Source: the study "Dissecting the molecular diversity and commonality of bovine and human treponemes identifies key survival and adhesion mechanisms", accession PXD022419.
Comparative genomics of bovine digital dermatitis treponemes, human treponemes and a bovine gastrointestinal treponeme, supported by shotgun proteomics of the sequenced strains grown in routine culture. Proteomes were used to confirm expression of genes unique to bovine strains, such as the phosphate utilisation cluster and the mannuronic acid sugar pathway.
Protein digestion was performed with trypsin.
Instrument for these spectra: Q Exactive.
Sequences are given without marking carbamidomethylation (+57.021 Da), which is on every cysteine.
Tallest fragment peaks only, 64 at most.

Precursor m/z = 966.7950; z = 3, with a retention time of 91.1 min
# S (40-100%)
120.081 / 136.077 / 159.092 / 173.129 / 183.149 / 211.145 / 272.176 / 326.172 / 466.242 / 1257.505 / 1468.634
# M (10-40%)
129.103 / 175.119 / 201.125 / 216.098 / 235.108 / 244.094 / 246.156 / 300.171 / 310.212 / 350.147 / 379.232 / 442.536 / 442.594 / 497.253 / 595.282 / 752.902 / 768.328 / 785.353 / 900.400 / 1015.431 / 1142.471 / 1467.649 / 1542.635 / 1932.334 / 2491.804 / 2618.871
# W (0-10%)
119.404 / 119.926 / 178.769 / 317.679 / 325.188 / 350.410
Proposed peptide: WINTYPIVSIEDPLDQNDW[+3.9949]EGYAR (40%)
Observed mass: 2897.363 Da
Ions assigned: internal PI-CO at 183.149; internal PI at 211.145; y10 at 1257.505; y4 at 466.242; immonium Y at 136.077; immonium W at 159.092; a2 at 272.176; internal SI-CO at 173.129; internal DPL at 326.172; y1 at 175.119; y6 at 785.353; y6-NH3 at 768.328; internal SI at 201.125; y12 at 1467.649; y2 at 246.156; internal PIV at 310.212; internal NT at 216.098; internal DQ at 244.094; y9 at 1142.471; y5 at 595.282; y7 at 900.400; b4-H2O at 497.253; internal YA at 235.108; b2 at 300.171